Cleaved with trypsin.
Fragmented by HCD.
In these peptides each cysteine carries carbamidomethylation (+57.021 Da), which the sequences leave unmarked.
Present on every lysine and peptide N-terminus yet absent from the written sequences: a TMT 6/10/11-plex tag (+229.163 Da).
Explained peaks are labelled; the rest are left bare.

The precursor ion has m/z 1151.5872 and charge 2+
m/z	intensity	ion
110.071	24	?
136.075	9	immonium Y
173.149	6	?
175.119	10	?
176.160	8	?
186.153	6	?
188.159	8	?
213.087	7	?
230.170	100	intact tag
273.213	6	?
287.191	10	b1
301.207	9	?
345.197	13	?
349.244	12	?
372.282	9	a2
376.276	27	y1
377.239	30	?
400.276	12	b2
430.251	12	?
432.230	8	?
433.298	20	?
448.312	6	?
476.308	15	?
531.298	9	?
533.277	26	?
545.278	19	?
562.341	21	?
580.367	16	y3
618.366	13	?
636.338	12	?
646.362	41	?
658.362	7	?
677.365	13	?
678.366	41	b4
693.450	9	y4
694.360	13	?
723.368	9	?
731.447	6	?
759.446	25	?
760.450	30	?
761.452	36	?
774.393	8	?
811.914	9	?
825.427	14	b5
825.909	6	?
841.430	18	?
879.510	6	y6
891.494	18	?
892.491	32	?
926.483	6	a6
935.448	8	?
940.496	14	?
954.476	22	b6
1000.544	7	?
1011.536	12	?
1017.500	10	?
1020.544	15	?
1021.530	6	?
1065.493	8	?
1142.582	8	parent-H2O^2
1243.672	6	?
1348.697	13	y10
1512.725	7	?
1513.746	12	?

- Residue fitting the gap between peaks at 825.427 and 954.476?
  The gap is 129.049, which matches glutamate (E), residue mass 129.043.

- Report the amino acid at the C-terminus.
  Lysine (K).

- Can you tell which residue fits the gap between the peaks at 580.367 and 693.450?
  Subtraction gives 113.083, which matches the residue mass of leucine or isoleucine (L/I) (113.084).

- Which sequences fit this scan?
  - GLYDFEPENEGELGFK (confidence 98%)

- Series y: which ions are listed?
  y1, y3, y4, y6 and y10.

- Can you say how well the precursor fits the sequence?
  That is an error of +1.2 ppm, since the calculated m/z is 1151.5858.

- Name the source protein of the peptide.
  Endophilin-A3 (Sh3gl3, Q62421, Mus musculus), residues 292 to 307.

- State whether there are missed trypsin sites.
  Count: 0.